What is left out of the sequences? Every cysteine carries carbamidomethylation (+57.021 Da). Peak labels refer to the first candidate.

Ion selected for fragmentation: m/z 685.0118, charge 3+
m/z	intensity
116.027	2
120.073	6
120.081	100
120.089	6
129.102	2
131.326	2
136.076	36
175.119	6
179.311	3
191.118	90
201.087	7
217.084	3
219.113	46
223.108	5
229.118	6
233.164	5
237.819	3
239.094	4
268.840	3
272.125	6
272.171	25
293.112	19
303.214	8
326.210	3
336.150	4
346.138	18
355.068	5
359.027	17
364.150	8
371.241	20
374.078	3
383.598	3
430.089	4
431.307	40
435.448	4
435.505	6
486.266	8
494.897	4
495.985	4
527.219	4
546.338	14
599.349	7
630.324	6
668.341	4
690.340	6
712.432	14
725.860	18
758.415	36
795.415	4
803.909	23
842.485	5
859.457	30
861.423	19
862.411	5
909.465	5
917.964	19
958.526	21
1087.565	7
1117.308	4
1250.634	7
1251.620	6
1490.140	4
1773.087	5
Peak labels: y2 303.214 | y3 431.307 | y4 546.338 | y6 758.415 | y7 859.457 | y8 958.526 | y9 1087.565 | y10 1250.634 | y11^2+ 690.340 | y12^2+ 725.860 | y14^2+ 803.909 | y15^2+ 861.423 | y16^2+ 917.964 | b2 219.113 | y1-18 129.102 | y16-17^2+ 909.465 | a2 191.118 | internal AE 201.087 | internal LD 229.118 | internal DGV 272.125 | internal EY 293.112 | internal AEY-18 346.138 | internal AEY 364.150 | immonium F 120.081 | immonium Y 136.076
Rank 1: AFLDGVAEYEVTPDDKRK
Confidence: 99%
Formula: C91H141N23O31
Monoisotopic mass: 2052.0164 Da
Bond coverage: 13 of 17
Neutral mass: 2052.014 Da
Residues whose order the peaks leave open: A1-F2, G5-V6, P13-D14, R17-K18

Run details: Sample origin: Homo sapiens. Frag. method: HCD.